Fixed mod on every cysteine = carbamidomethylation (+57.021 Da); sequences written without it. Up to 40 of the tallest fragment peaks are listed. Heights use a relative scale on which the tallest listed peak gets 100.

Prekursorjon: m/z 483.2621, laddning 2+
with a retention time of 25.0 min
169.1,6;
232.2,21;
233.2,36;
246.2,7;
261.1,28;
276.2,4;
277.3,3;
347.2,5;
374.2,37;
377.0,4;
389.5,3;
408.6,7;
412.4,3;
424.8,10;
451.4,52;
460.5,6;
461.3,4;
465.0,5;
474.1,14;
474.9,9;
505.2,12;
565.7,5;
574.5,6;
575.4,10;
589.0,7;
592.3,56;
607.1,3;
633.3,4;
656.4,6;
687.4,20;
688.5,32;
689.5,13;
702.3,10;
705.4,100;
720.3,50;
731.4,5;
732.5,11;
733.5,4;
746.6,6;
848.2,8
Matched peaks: y2 +KV 246.2; y3 +M 377.0; y5 +GA 505.2; y6 +S 592.3; y7 +I 705.4; b2 +M(+15.99)I 261.1; b3 +I 374.2; b7 720.3; b8 +K 848.2; b8++ 424.8; y7-H2O 687.4; b7-H2O 702.3; a2 233.2; precursor-H2O++ 474.1
Best candidate: M(+15.99)IISGAMKV - 99%
Chemical formula: C41H76N10O12S2; Mass error: +1.1 ppm; Backbone bonds with an ion: 6 of 8; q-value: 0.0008; From protein: Acyl-CoA dehydrogenase (acdA_1, A0A136WBL6); Location: 371-379; Measured neutral mass: 964.510 Da; Residues whose order the peaks leave open: M1-I2, G5-A6

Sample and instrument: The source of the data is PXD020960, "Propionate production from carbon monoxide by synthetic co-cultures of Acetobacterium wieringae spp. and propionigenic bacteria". Species in the dataset: Acetobacterium wieringae and Anaerotignum neopropionicum DSM 3847. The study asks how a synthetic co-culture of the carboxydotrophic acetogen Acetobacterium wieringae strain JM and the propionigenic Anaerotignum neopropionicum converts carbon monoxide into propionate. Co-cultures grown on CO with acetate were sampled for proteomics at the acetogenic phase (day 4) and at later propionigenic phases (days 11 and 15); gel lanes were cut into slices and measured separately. The peptides result from digestion with trypsin. Tandem mass spectra were obtained on LTQ Orbitrap by means of CID fragmentation. Fragment masses are of low resolution, good to about 0.5 m/z.